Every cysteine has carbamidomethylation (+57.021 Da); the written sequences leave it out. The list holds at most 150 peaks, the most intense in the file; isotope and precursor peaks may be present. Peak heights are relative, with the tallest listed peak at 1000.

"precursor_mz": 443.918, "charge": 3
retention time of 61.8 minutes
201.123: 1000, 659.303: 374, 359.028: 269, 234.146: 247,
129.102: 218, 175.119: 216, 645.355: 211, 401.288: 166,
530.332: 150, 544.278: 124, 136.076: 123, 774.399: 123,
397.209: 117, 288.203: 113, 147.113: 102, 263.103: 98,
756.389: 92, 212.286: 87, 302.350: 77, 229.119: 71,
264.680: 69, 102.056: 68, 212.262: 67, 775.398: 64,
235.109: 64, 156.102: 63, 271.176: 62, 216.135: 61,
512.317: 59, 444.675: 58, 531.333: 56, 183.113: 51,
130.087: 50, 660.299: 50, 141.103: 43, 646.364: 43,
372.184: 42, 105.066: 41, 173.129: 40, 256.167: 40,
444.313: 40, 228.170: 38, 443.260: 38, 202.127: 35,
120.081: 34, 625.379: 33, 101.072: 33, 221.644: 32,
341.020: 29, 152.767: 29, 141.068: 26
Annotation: 175.119: y1; 288.203: y2; 401.288: y3; 530.332: y4; 645.355: y5; 774.399: y6; 228.170: b2; 271.176: y2-NH3; 512.317: y4-H2O; 756.389: y6-H2O; 101.072: imm. Q; 102.056: imm. E; 531.333: y4 13C; 646.364: y5 13C; 775.398: y6 13C
Call: VKQSIEDELIR - 99%
Intensity explained: 27%
Organism: Saccharomyces cerevisiae
Neutral mass: 1328.732 Da

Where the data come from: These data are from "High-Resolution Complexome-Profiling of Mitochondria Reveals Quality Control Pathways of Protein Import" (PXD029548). The sample under study is from Saccharomyces cerevisiae. For digestion, trypsin was used. The mass spectrometer was Orbitrap Exploris 480.